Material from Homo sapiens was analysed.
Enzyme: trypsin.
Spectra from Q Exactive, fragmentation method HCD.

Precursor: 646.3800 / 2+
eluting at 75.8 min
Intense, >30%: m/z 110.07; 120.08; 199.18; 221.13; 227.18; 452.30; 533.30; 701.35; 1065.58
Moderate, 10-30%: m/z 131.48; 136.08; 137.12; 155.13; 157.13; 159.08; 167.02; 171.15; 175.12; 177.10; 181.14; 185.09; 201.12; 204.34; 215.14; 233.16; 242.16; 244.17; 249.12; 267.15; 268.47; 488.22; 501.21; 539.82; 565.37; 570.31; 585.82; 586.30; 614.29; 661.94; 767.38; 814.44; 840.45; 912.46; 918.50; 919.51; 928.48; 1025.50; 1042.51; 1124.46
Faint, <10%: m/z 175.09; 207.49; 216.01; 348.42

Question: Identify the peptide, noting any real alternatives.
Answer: {"IIFSEHLPLSK[Label:13C(6)15N(2)]": "99%"}

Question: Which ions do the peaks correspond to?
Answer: 110.07 = imm. H, 120.08 = imm. F, 137.12 = y1-H2O, 155.13 = y1, 199.18 = a2, 201.12 = internal LS, 227.18 = b2, 242.16 = y2, 452.30 = y4, 501.21 = internal FSEH, 533.30 = y9^2+, 565.37 = y5, 840.45 = b7, 918.50 = y8, 919.51 = b8-H2O, 1065.58 = y9

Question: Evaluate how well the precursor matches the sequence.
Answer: Theory gives m/z 646.3786; the error is then +2.1 ppm.

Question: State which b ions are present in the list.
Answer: b2 and b7.

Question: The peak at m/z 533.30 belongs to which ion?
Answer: m/z 533.30 corresponds to y9^2+, i.e. the last 9 residues (FSEHLPLSK), charge 2+.